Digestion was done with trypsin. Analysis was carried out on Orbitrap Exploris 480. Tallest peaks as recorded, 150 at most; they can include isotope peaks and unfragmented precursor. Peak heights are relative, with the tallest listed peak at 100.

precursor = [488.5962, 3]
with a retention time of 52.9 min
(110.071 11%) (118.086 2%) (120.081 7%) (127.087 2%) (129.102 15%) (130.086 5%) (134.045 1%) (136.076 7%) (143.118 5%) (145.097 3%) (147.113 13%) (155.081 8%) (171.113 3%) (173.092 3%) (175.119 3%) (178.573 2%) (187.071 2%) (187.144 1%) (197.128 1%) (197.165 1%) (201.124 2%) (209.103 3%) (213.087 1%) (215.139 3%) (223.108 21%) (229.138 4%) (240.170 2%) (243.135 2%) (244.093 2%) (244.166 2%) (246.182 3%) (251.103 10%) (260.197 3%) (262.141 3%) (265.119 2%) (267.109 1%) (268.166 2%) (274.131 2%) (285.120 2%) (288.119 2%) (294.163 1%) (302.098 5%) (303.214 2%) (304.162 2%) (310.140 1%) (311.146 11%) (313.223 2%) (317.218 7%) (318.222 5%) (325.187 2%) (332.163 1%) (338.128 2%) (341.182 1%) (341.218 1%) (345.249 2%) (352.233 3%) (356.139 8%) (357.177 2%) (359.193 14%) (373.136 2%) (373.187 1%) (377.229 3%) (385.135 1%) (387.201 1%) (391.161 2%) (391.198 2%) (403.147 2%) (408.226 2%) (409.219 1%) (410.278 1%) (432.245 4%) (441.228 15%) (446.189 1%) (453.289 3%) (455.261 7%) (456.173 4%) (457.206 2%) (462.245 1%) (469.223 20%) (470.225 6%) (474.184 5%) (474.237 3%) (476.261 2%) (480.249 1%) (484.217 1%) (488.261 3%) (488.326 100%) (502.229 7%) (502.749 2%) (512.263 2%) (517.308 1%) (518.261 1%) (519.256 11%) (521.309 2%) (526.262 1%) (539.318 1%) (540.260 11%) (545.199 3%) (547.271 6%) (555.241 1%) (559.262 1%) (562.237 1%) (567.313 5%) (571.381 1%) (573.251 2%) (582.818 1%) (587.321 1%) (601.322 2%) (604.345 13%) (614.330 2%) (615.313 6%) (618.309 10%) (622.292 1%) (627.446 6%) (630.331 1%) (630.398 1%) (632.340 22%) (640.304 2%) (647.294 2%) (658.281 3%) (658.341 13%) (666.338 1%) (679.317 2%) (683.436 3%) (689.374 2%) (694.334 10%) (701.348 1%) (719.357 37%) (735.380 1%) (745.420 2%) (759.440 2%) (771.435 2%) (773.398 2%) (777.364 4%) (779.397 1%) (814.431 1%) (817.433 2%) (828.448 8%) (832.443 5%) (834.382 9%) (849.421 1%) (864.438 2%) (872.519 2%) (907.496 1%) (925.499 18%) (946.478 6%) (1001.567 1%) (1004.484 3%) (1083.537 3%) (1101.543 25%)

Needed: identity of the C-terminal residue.
Lysine, i.e. K.

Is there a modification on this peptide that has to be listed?
Modifications to report: none.

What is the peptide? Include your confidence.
{"KFDQIITADDAVK": "near certain"}

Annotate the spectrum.
mz,ion
120.081,imm(F)
129.102,y1-18
130.086,y1-17
147.113,y1
246.182,y2
288.119,TAD internal
302.098,ADD internal
317.218,y3
357.177,DQI internal
373.136,ADDA internal
373.187,b3-18
391.161,FDQ internal
391.198,b3
403.147,TADD internal
432.245,y4
502.229,b4-17
519.256,b4
547.271,y5
604.345,a5
614.330,b5-18
615.313,b5-17
618.309,y6
632.340,b5
701.348,y7-18
719.357,y7
745.420,b6
814.431,y8-18
832.443,y8